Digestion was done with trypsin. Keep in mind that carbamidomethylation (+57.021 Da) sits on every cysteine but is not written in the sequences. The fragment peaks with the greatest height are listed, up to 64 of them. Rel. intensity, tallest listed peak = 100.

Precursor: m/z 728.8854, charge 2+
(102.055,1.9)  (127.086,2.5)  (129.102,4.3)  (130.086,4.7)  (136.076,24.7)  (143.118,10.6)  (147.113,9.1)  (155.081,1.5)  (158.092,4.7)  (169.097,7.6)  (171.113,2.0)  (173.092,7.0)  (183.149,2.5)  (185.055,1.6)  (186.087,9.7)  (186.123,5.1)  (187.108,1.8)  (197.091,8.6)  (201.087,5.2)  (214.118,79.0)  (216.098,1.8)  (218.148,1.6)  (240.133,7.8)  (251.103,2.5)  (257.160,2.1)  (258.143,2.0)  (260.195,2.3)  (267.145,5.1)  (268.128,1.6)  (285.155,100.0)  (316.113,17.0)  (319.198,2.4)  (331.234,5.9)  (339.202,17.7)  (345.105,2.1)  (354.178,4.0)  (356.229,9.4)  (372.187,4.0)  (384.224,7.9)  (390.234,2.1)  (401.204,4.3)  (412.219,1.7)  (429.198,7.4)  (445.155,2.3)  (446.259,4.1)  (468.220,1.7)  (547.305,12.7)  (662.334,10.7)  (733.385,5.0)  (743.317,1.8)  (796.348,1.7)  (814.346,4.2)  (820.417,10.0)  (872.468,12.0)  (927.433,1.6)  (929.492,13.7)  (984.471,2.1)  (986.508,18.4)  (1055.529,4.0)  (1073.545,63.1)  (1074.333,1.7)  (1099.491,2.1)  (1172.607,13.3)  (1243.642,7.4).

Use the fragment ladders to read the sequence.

The precursor's neutral mass is 1455.756 Da, given m/z 728.8854 and charge 2+.

y series, C-terminal residue first, counted from water plus a proton (19.018):
y1 147.113: +128.095 = K
y2 260.195: +113.082 = L/I
y3 331.234: +71.039 = A
y4 446.259: +115.025 = D
y5 547.305: +101.046 = T
y6 662.334: +115.029 = D
y8 872.468: +210.134 = possibly L/I + P (order not shown)
y9 929.492: +57.024 = G
y10 986.508: +57.016 = G
y11 1073.545: +87.037 = S
y12 1172.607: +99.062 = V
y13 1243.642: +71.035 = A
Remainder from the last y ion to MH+: 213.12 = possibly G + R, or N + V (order not shown)

b series, N-terminal end first, starting from the mass of a proton (1.007):
b2 214.118: +213.111 = possibly G + R, or N + V (order not shown)
b3 285.155: +71.037 = A
b4 384.224: +99.069 = V

Partial sequence: {213.111}AVSGG{210.134}DTDALK. L is written for L/I.

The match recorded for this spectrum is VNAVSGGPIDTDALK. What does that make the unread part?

213.111 Da is VN, whose residues add up to 213.111.
210.134 Da is PI, whose residues add up to 210.137.
The whole peptide comes to 1455.757 Da, against 1455.756 measured.

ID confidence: 99%
Explained peaks:
b3: 285.155
b2: 214.118
y11: 1073.545
y10: 986.508
y9: 929.492
y12: 1172.607
y5: 547.305
y8: 872.468
y6: 662.334
internal AV-CO: 143.118
internal NA: 186.087
a4: 356.229
y1: 147.113
b2-NH3: 197.091
b4: 384.224
internal AVS-H2O: 240.133
internal VS-H2O: 169.097
y13: 1243.642
y3: 331.234
a2: 186.123
b3-H2O: 267.145
internal NA-CO: 158.092
y1-NH3: 130.086
internal TDAL: 401.204
y1-H2O: 129.102
y4: 446.259
y11-H2O: 1055.529
internal NAVS: 372.187
internal GP-CO: 127.086
y2: 260.195
a3: 257.160
internal AVS: 258.143
internal AV: 171.113
internal VS: 187.108
b3-NH3: 268.128
internal GP: 155.081
Likely co-fragmented peptide: AEDLITNNDVDYSTNQATAK [z=3] - b2 201.087, y2 218.148, b3 316.113, y3 319.198, y4 390.234, b4 429.198, y7 733.385, y8 820.417